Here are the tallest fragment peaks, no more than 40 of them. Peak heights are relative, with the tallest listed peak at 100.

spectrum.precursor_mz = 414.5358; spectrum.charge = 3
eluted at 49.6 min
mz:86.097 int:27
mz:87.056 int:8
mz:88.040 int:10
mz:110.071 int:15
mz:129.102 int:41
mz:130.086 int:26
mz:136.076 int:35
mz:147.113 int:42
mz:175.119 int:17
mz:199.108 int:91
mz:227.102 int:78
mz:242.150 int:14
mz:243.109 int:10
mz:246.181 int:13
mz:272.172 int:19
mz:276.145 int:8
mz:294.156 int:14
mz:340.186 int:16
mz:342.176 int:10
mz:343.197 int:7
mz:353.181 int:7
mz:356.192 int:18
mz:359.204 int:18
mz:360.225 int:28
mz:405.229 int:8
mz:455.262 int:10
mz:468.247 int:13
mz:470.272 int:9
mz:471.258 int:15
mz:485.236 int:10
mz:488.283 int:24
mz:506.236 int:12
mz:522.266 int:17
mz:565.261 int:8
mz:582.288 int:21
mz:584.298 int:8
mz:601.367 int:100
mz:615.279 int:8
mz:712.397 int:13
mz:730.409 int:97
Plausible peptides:
  GVHPDVDYSPR | confident, 99%
PTMs: none
Molecular formula: C54H80N16O18
Matched intensity: 23%
Bonds covered: 6 of 10
Ions assigned: immonium D at 88.04 | immonium H at 110.07 | a2 at 129.10 | immonium Y at 136.08 | y1 at 175.12 | y2 at 272.17 | b3-H2O at 276.15 | b3 at 294.16 | y3-NH3 at 342.18 | y3 at 359.20 | b5 at 506.24 | y4 at 522.27

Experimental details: The analysed material came from Arabidopsis thaliana. Immunoprecipitation and mass spectrometry of Pol IV complexes from Arabidopsis flowers. NRPD1-3xFLAG variants (wild type, CYC to AAA, YPMF to AAAA) were expressed in nrpd1-3 mutants to test association with CLSY proteins. Non-transgenic wild type controls were used for CLSY IPs. Experimental condition: material: flowers, immunoprecipitated. The peptides result from digestion with trypsin. Which instrument? Q Exactive.